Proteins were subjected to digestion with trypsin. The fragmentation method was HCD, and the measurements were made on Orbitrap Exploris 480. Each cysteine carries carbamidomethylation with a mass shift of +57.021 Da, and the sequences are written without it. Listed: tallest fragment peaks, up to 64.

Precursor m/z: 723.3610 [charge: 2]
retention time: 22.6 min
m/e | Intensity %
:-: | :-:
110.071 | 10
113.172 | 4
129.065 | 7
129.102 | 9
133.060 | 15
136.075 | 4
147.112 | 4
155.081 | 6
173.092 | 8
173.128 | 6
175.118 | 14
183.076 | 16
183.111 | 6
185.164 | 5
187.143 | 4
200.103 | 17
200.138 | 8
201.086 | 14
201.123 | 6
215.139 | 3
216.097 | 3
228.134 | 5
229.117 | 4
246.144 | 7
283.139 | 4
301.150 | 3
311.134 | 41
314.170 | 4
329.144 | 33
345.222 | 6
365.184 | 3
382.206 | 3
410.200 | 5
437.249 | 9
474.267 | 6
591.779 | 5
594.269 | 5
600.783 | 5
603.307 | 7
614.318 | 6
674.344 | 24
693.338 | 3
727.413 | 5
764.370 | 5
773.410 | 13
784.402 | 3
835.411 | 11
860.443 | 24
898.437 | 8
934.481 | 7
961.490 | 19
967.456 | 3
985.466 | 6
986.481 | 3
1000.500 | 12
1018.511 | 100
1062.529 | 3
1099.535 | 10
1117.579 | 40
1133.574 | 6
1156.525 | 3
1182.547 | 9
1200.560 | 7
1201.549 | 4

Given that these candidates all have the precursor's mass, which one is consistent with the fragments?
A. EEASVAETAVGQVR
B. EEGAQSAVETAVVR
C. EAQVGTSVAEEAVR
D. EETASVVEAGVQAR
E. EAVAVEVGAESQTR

EAQVGTSVAEEAVR (C). Ion matches (b and y): 1 for A, 1 for B, 12 for C, 2 for D and 2 for E.

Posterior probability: 99%
Peak annotations:
| m/z | ion |
|---|---|
| 173.092 | a2 |
| 175.118 | y1 |
| 183.076 | b2-H2O |
| 200.103 | internal AQ |
| 200.138 | internal QV-CO |
| 201.086 | b2 |
| 228.134 | internal QV |
| 301.150 | a3 |
| 311.134 | b3-H2O |
| 329.144 | b3 |
| 345.222 | y3 |
| 410.200 | b4-H2O |
| 474.267 | y4 |
| 603.307 | y5 |
| 614.318 | y12-H2O²⁺ |
| 674.344 | y6 |
| 773.410 | y7 |
| 860.443 | y8 |
| 961.490 | y9 |
| 1000.500 | y10-H2O |
| 1018.511 | y10 |
| 1117.579 | y11 |